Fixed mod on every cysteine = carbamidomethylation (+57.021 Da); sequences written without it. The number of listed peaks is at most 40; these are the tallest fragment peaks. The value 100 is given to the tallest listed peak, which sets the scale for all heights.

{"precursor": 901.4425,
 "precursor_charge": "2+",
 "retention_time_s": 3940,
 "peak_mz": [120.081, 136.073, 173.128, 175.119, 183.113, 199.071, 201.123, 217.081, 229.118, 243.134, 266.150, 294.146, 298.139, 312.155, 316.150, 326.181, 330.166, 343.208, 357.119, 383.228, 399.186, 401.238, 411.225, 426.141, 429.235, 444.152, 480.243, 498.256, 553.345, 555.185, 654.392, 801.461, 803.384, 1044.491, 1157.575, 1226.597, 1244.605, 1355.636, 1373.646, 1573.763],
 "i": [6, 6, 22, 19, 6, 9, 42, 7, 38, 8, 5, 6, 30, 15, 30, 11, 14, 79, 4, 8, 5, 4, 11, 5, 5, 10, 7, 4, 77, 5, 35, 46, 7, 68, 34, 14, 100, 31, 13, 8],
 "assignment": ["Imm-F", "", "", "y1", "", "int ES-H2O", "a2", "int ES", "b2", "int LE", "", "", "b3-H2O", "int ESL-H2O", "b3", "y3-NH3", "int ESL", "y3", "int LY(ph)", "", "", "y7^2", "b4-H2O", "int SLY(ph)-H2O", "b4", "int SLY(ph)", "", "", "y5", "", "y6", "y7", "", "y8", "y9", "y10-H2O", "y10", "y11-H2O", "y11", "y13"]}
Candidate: VESLESLY(ph)FTPIPAR (almost certain, 99%)
Elemental formula: C80H125N18O27P
Calculated mass: 1800.8699 Da
Bonds covered: 11 of 14
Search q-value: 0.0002
Protein match: Nuclear mitotic apparatus protein 1 (NUMA1, Q14980)
Protein's organism: Homo sapiens
Neutral mass: 1800.870 Da
Order not shown by the fragments: V1-E2, P11-I12, P13-A14

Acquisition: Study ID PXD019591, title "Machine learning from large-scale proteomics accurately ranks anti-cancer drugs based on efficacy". Material from Homo sapiens was analysed. Sample conditions: material: cancer cell line. The enzyme used for digestion was trypsin. The measurements were made on Q Exactive Plus.